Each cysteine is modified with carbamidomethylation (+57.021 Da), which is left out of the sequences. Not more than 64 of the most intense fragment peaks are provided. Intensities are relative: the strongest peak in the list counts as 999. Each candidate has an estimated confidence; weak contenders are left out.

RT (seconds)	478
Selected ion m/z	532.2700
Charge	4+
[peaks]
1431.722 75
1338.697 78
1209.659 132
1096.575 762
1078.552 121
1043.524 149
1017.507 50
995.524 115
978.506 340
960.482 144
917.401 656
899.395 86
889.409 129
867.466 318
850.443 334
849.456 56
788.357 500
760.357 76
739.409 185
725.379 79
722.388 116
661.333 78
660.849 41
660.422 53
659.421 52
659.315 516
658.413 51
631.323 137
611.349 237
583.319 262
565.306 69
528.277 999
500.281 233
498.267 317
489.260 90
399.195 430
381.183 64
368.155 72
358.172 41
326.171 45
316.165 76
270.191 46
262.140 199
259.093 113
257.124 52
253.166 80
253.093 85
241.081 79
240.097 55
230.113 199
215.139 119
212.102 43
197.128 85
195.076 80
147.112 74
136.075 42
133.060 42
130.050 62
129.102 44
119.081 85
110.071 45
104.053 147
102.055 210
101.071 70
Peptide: LREEMEEITQQQLVHDK
Conf.: confident
Competing matches: none in contention
Modified residues: none
Backbone bonds with an ion: 14 of 16
Observed mass: 2125.051 Da
Order not shown by the fragments: L1-R2
Marked peaks:
Imm-Q 101.071
Imm-E 102.055
Imm-M 104.053
Imm-H 110.071
y1-H2O 129.102
y1 147.112
int. IT-H2O 197.128
int. TQ-H2O 212.102
int. IT 215.139
int. TQ 230.113
int. EE-H2O 241.081
int. HD 253.093
b2-NH3 253.166
int. QQ 257.124
int. EE 259.093
y2 262.140
b2 270.191
int. TQQ 358.172
y3-H2O 381.183
y3 399.195
y8-H2O++ 489.260
y4 498.267
a4 500.281
b4 528.277
y5 611.349
a5 631.323
b5 659.315
y11-H2O++ 660.849
y11-NH3++ 661.333
y6-NH3 722.388
y6 739.409
b6 788.357
y7-H2O 849.456
y7-NH3 850.443
y7 867.466
a7 889.409
b7-H2O 899.395
b7 917.401
y8-NH3 978.506
y8 995.524
y9-H2O 1078.552
y9 1096.575
y10 1209.659
y11 1338.697

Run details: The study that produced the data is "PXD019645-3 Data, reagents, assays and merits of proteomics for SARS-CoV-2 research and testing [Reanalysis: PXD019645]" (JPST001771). Experimental condition: material: cells. Digested with trypsin. The peptides were measured on Orbitrap Fusion Lumos.